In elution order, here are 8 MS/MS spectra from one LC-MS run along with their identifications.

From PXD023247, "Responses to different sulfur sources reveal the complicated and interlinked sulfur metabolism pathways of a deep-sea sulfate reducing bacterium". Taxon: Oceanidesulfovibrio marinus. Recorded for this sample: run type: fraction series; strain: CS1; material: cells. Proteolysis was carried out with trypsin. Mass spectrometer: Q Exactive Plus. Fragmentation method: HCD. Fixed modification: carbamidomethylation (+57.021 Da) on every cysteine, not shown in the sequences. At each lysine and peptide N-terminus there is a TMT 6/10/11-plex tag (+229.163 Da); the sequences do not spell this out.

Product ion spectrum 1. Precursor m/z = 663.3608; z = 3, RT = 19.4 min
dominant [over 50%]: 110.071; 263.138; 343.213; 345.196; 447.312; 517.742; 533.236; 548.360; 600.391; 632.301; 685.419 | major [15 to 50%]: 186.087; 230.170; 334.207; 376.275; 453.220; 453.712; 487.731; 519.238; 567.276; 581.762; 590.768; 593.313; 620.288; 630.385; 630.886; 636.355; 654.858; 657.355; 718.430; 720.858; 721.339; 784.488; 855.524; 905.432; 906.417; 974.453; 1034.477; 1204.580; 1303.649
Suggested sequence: DGSMTGQQVAVHTAK, probability 0.99
Fragment assignments: [(376.275, "y1"), (447.312, "y2"), (548.360, "y3"), (685.419, "y4"), (343.213, "y4^2"), (784.488, "y5"), (855.524, "y6"), (345.196, "b1"), (620.288, "b4"), (721.339, "b5"), (906.417, "b7"), (1034.477, "b8"), (1204.580, "b10"), (1303.649, "b11"), (720.858, "b12^2"), (334.207, "y4-H2O^2"), (657.355, "precursor-H2O^3"), (186.087, "GQ internal"), (110.071, "immonium H"), (230.170, "tag ion")]

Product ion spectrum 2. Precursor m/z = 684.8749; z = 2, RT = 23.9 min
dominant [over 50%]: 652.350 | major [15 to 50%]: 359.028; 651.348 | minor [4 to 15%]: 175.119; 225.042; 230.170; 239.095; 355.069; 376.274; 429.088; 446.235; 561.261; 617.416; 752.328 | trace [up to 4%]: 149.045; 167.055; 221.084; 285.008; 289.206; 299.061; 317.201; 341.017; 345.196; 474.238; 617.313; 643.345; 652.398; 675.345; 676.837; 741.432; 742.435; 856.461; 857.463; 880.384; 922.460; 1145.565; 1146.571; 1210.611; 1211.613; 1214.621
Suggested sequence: DEYDQLK, probability 0.90
Fragment assignments: [(376.274, "y1"), (617.416, "y3"), (345.196, "b1"), (474.238, "b2"), (752.328, "b4"), (880.384, "b5"), (317.201, "a1"), (230.170, "tag ion")]

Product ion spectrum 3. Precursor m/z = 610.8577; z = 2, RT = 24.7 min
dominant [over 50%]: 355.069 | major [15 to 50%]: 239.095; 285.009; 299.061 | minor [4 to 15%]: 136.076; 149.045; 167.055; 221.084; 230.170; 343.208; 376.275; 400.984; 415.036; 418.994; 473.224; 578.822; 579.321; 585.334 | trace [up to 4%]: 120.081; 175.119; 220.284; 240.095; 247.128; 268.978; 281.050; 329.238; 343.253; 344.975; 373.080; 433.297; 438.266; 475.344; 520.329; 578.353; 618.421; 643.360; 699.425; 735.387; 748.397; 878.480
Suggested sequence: GIQDAMK, probability 0.85 / another sequence or form, probability 0.15
Fragment assignments: [(376.275, "y1"), (578.353, "y3"), (643.360, "b4"), (230.170, "tag ion")]

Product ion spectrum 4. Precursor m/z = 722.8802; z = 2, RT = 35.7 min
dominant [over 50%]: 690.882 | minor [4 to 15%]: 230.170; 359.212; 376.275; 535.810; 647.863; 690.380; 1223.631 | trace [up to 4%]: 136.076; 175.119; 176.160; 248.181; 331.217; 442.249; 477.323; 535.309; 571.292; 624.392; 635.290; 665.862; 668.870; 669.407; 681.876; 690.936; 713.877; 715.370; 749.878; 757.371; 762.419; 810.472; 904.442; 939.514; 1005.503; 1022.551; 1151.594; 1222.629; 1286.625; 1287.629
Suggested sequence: EM(+15.99)EWFTK, probability 0.90
Fragment assignments: [(376.275, "y1"), (477.323, "y2"), (624.392, "y3"), (810.472, "y4"), (939.514, "y5"), (359.212, "b1"), (635.290, "b3"), (1022.551, "y6-CH4SO"), (442.249, "b2-CH4SO"), (571.292, "b3-CH4SO"), (757.371, "b4-CH4SO"), (904.442, "b5-CH4SO"), (331.217, "a1"), (690.882, "precursor-CH4SO^2"), (713.877, "precursor-H2O^2"), (230.170, "tag ion")]

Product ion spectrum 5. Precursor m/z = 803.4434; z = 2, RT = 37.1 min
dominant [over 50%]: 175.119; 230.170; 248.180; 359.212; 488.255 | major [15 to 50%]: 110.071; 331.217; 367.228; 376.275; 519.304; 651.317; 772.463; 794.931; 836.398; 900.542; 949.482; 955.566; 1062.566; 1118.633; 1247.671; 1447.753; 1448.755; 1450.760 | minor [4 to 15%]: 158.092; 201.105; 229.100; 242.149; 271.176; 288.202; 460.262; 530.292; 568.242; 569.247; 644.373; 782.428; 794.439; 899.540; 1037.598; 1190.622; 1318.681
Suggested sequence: EEYGGAILQQIR, probability 0.99
Fragment assignments: [(175.119, "y1"), (288.202, "y2"), (955.566, "y9"), (1118.633, "y10"), (1247.671, "y11"), (359.212, "b1"), (488.255, "b2"), (651.317, "b3"), (836.398, "b6"), (949.482, "b7"), (1062.566, "b8"), (1190.622, "b9"), (1318.681, "b10"), (158.092, "y1-NH3"), (271.176, "y2-NH3"), (331.217, "a1"), (460.262, "a2"), (794.439, "precursor-H2O^2"), (794.931, "precursor-NH3^2"), (242.149, "LQ internal"), (230.170, "tag ion")]

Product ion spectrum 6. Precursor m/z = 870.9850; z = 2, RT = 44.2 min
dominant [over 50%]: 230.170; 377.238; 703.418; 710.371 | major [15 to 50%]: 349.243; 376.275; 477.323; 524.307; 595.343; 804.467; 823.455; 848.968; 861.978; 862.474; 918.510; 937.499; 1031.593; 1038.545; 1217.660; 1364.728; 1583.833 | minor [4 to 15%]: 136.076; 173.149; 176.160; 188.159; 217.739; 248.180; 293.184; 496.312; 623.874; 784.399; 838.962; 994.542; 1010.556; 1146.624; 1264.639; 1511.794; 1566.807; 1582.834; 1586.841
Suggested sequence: FFADINTPETK, probability 0.99
Fragment assignments: [(376.275, "y1"), (477.323, "y2"), (703.418, "y4"), (804.467, "y5"), (918.510, "y6"), (1031.593, "y7"), (1146.624, "y8"), (1217.660, "y9"), (1364.728, "y10"), (377.238, "b1"), (524.307, "b2"), (595.343, "b3"), (710.371, "b4"), (823.455, "b5"), (937.499, "b6"), (1038.545, "b7"), (1264.639, "b9"), (349.243, "a1"), (496.312, "a2"), (1010.556, "a7"), (861.978, "precursor-H2O^2"), (862.474, "precursor-NH3^2"), (230.170, "tag ion")]

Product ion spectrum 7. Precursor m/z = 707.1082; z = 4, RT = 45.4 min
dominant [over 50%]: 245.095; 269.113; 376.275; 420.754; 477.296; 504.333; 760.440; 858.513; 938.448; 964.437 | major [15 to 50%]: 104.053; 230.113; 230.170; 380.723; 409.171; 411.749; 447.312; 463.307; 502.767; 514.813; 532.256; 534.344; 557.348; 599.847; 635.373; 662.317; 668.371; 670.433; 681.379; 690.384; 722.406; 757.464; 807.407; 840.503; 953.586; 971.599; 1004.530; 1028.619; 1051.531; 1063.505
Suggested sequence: DWMTSNVITVTQDTPM(+15.99)PEASK, probability 0.90
Fragment assignments: [(376.275, "y1"), (463.307, "y2"), (534.344, "y3"), (760.440, "y5"), (380.723, "y5^2"), (1004.530, "y7"), (502.767, "y7^2"), (662.317, "b3"), (964.437, "b6"), (1063.505, "b7"), (104.053, "immonium M"), (230.170, "tag ion")]

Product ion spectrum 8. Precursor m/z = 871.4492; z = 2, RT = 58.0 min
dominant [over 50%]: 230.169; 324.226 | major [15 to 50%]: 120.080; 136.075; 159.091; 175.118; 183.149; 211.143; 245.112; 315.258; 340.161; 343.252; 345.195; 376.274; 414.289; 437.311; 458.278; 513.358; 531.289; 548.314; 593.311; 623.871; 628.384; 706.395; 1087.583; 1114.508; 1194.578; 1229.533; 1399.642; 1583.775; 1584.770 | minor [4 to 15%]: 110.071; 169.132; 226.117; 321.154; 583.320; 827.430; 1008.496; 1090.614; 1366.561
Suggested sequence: LAVDCGYWPLYR, probability 0.99
Fragment assignments: [(175.118, "y1"), (548.314, "y4"), (1114.508, "y8"), (1229.533, "y9"), (1399.642, "y11"), (343.252, "b1"), (414.289, "b2"), (513.358, "b3"), (628.384, "b4"), (1008.496, "b7"), (1194.578, "b8"), (321.154, "y2-NH3"), (531.289, "y4-NH3"), (827.430, "b6-H2O"), (315.258, "a1"), (136.075, "immonium Y"), (159.091, "immonium W"), (230.169, "tag ion")]